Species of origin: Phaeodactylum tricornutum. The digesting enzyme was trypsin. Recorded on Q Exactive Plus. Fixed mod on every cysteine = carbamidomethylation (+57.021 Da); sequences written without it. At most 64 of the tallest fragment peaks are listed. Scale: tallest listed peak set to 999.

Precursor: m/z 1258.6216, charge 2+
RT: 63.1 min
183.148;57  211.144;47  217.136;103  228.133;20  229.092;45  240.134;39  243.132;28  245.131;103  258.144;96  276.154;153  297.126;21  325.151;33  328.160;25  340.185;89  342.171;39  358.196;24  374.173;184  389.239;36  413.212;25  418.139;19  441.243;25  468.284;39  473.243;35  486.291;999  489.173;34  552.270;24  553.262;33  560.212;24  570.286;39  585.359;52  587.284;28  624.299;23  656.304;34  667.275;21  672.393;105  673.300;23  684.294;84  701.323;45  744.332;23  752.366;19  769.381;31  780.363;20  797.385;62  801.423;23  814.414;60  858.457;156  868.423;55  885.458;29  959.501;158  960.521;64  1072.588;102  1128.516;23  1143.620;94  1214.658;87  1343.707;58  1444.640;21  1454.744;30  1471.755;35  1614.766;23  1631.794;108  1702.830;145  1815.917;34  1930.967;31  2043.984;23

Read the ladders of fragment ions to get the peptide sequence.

Given a precursor m/z of 1258.6216 and a charge of 2+, the neutral mass equals 2515.229 Da.

y ions read from the C-terminal end; the starting point is water plus a proton (19.018):
y2 276.154: +257.136 = a gap that could be A + W, or E + K, or R + T
y3 389.239: +113.085 = L/I
y4 486.291: +97.052 = P
y5 585.359: +99.068 = V
y6 672.393: +87.034 = S
y7 801.423: +129.030 = E
y8 858.457: +57.034 = G
y9 959.501: +101.044 = T
y10 1072.588: +113.087 = L/I
y11 1143.620: +71.032 = A
y12 1214.658: +71.038 = A
y13 1343.707: +129.049 = E
y14 1471.755: +128.048 = Q
y15 1631.794: +160.039 = C(+57.02)
y16 1702.830: +71.036 = A
y17 1815.917: +113.087 = L/I
y19 2043.984: +228.067 = tentatively N + N
From the final y ion to the full peptide (MH+): 472.25 = residues left unassigned

b series read N-terminus first; origin at a proton (1.007):
b2 245.131: +244.124 = a gap that could be F + P, or L/I + M
b3 374.173: +129.042 = E
b4 473.243: +99.070 = V
b5 587.284: +114.041 = N
b6 701.323: +114.039 = N
b7 814.414: +113.091 = L/I
b8 885.458: +71.044 = A

Putting the steps together: <244.124>EVNNLACQEAALTGESVPL<257.136>. This is not a full sequence. Mass does not tell L from I, so L stands for either.

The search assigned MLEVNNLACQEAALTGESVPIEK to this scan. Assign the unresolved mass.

Gap 244.124 -> ML (244.125)
Gap 257.136 -> EK (257.138)
Whole peptide: calculated 2515.230 Da, measured 2515.229.

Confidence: 0.99
Labelled peaks: 486.291 -> y4+, 374.173 -> b3+, 959.501 -> y9+, 858.457 -> y8+, 276.154 -> y2+, 1702.830 -> y16+, 1631.794 -> y15+, 672.393 -> y6+, 217.136 -> a2+, 245.131 -> b2+, 1072.588 -> y10+, 258.144 -> y2-H2O+, 1143.620 -> y11+, 340.185 -> internal-PIE, 1214.658 -> y12+, 684.294 -> b6-NH3+, 797.385 -> b7-NH3+, 814.414 -> b7+, 1343.707 -> y13+, 183.148 -> internal-PI-CO, 868.423 -> b8-NH3+, 585.359 -> y5+, 211.144 -> internal-PI, 229.092 -> internal-NN, 701.323 -> b6+, 468.284 -> y4-H2O+, 389.239 -> y3+, 1471.755 -> y14+, 473.243 -> b4+, 1815.917 -> y17+, 489.173 -> internal-ACQE, 1454.744 -> y14-NH3+, 885.458 -> b8+, 243.132 -> internal-LE, 587.284 -> b5+, 328.160 -> internal-VNN, 413.212 -> internal-NNLA, 441.243 -> internal-VNNL, 2043.984 -> y19+, 801.423 -> y7+, 1614.766 -> y15-NH3+, 1444.640 -> b13+, 228.133 -> internal-NL, 418.139 -> internal-CQE